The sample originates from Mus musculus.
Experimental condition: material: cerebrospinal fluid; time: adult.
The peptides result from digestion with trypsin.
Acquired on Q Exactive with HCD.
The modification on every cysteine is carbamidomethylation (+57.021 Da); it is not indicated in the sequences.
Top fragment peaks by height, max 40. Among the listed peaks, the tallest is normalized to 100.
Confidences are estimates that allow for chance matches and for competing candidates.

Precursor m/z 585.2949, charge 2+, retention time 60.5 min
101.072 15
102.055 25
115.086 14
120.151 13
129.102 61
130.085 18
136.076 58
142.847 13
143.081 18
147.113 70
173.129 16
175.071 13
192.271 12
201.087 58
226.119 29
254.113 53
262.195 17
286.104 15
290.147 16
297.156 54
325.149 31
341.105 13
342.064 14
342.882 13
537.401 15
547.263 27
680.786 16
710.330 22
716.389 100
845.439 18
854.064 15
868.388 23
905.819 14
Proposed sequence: (pyro)-QAAAEGVQEGVK [90%]
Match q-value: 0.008
From protein: Unique cartilage matrix-associated protein (Ucma, Q14BU0)
Protein positions: 33-44
Protein's organism: Mus musculus
Measured neutral mass: 1168.575 Da
Residues whose order the peaks leave open: Q1-A3, G6-V11
Fragment annotation:
| m/z | ion |
|---|---|
| 147.11 | y1 +K |
| 716.39 | y7 |
| 845.44 | y8 +E |
| 254.11 | b3 +(pyro)-QAA |
| 325.15 | b4 +A |
| 129.10 | y1-H2O |
| 130.09 | y1-NH3 |
| 226.12 | a3 |
| 297.16 | a4 |
| 101.07 | Q immonium |
| 102.06 | E immonium |